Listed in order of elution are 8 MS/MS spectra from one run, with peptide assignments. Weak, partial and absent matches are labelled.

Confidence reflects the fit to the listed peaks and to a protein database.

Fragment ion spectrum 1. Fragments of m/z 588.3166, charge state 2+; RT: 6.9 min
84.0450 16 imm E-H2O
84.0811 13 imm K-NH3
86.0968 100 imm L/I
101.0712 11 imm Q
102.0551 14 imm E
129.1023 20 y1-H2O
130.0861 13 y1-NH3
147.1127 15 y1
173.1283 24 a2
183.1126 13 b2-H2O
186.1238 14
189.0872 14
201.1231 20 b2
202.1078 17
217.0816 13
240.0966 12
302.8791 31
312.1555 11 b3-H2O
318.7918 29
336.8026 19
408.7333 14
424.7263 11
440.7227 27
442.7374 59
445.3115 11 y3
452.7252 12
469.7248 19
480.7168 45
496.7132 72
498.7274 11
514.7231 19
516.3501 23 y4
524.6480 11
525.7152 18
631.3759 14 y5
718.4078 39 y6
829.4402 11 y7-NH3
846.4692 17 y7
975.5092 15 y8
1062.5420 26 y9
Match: ISEQSDAK[Carbamidomethyl]LK
Estimated probability: 75%

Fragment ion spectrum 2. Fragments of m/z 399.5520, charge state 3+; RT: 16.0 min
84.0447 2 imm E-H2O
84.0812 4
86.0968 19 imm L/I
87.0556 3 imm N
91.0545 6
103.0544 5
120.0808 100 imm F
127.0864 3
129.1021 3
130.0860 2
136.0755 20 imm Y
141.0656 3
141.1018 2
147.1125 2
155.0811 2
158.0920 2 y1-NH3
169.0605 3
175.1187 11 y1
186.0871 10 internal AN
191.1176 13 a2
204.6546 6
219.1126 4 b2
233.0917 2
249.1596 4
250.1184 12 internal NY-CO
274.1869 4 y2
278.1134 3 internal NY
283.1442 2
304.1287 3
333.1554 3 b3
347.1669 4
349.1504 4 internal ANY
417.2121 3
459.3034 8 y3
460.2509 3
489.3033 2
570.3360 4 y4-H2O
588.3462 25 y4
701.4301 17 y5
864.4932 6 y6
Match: FANYIEK[Carbamidomethyl]VR
Estimated probability: 75%

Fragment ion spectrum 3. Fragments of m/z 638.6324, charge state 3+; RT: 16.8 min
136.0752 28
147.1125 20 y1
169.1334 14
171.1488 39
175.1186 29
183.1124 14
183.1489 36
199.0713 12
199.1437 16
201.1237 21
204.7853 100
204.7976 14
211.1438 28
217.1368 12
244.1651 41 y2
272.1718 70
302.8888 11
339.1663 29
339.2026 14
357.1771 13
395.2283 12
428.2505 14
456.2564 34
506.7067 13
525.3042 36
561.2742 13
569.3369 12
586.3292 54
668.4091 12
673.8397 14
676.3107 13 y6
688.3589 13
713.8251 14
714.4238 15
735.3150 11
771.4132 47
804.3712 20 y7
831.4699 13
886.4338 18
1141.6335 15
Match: EPHTEASFPLQESESPK via the M+1 peak
Estimated probability: 55%

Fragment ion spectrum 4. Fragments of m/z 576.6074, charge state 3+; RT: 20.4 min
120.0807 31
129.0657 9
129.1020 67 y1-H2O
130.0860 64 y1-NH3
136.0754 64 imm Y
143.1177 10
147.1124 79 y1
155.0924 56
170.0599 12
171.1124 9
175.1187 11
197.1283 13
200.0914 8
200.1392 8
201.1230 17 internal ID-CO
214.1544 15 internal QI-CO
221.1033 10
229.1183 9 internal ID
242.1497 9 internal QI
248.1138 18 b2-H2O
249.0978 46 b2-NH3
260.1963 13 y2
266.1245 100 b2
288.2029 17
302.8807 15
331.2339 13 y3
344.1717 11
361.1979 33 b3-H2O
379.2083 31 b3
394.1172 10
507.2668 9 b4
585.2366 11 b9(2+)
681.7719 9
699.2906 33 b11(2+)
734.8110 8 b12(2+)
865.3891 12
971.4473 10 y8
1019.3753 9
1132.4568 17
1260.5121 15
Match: HQIQSYTC[Carbamidomethyl]EIDALK plus a sodium ion in place of a proton (+21.982 Da), site not determined
Estimated probability: 90%

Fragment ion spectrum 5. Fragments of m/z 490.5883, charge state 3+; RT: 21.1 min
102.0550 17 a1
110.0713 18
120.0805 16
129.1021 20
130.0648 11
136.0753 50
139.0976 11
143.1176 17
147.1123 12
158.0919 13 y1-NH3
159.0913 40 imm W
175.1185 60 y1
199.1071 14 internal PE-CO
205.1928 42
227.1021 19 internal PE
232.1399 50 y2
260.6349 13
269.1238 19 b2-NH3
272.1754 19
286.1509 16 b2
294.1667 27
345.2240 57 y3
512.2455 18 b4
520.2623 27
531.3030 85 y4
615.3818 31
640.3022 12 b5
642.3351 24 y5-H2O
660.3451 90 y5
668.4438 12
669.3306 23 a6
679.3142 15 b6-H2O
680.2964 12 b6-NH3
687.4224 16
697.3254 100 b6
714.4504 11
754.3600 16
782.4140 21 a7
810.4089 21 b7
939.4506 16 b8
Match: Q[Deamidated]RPEQGLEWIGR
Estimated probability: 90%
Bonds covered: 9 of 11; Order not fixed by the main ion series: Q1-R2, P3-E4

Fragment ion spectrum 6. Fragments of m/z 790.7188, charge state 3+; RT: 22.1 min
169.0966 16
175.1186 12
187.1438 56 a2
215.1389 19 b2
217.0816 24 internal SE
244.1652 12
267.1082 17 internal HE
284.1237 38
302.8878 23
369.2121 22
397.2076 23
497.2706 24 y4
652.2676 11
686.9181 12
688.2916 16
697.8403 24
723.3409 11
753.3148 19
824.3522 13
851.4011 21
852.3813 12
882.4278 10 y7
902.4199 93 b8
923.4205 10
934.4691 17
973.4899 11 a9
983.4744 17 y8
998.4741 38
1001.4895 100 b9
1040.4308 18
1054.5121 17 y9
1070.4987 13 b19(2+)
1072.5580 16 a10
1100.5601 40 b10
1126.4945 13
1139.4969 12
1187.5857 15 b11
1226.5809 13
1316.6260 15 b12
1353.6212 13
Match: TIETRDGEVVSEATQ[Deamidated]QQHEVL
Estimated probability: 35%
Runners-up: TIETRDGEVVSEATQQ[Deamidated]QHEVL - 30%; TIETRDGEVVSEATQQQ[Deamidated]HEVL - 30%
The fragments leave the site open.

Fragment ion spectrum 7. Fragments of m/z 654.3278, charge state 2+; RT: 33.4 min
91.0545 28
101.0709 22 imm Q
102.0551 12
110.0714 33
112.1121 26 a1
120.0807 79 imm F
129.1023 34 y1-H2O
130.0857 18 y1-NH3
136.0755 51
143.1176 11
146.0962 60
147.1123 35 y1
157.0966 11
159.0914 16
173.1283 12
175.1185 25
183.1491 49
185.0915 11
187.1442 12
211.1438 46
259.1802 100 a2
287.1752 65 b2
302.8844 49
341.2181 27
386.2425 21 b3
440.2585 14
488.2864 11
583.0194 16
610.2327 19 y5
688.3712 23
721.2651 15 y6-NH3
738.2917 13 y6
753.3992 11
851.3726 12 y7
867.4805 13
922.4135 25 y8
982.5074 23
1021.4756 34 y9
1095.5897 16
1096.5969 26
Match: [Delta:H(2)C(2)]-LFVALQGC[Carbamidomethyl]MDK
Estimated probability: 80%

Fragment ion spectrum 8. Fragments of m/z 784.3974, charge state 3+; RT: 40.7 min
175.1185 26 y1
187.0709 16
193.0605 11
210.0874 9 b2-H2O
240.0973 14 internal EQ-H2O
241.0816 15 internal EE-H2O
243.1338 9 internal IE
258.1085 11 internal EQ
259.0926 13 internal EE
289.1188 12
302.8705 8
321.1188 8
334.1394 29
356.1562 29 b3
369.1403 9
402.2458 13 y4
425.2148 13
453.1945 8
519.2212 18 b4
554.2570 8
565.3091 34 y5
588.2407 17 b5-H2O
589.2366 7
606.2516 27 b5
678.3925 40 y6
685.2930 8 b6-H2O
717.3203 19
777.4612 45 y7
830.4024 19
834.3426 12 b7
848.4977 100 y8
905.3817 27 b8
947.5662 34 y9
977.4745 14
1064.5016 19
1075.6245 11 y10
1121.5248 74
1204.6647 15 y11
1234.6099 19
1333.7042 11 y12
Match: [Acetyl]-QGQYSPMAIEEQVAVIYAGVR
Estimated probability: 90%
Bonds covered: 15 of 20; Order not fixed by the main ion series: Q1-Q3, P6-M7, A18-V20

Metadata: The sample was taken from Mus musculus. Sample details: genotype: wild type; treatment: IgG control pull-down. The peptides come from proteins digested with trypsin. These are HCD spectra acquired on Q Exactive.